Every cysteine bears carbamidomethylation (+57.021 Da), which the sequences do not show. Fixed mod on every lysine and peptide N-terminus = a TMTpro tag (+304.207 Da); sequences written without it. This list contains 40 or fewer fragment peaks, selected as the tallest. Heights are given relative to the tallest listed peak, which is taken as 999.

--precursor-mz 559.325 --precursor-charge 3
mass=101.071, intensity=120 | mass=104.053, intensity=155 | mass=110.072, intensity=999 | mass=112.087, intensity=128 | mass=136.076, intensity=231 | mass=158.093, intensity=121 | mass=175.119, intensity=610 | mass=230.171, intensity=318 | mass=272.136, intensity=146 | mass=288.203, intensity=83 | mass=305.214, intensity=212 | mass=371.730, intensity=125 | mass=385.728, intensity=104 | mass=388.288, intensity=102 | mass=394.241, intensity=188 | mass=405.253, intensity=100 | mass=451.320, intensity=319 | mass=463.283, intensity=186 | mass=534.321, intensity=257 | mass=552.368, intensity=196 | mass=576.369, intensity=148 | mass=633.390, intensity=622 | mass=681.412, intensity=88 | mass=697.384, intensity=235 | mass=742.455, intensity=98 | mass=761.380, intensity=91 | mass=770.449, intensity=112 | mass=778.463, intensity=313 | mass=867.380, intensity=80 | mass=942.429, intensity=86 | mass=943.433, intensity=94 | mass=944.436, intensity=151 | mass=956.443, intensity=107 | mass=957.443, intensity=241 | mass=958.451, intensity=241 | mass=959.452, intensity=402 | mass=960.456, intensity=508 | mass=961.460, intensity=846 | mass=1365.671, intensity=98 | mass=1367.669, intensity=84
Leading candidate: GTLGHQPETK (almost certain, 99%)
Modified residues: only the fixed ones
Formula: C61[13C]14H124N16[15N]4O22
Theoretical neutral mass: 1674.9550 Da
Share of listed intensity explained: 38%
Bonds covered: 8 of 9
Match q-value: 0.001
Ions assigned: y1 = 451.320, y2 = 552.368, y3 = 681.412, y4 = 778.463, b2 = 463.283, b3 = 576.369, b4 = 633.390, b5 = 770.449, b5++ = 385.728, a5 = 742.455, immonium Q = 101.071, immonium H = 110.072, tag ion = 305.214

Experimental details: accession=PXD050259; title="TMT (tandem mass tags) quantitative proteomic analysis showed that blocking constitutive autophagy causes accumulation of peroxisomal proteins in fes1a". Species sampled: Arabidopsis thaliana. Sample conditions: material: seedlings; medium: MS solid medium. The digesting enzyme was trypsin. MS instrument: Q Exactive HF | fragmentation: HCD.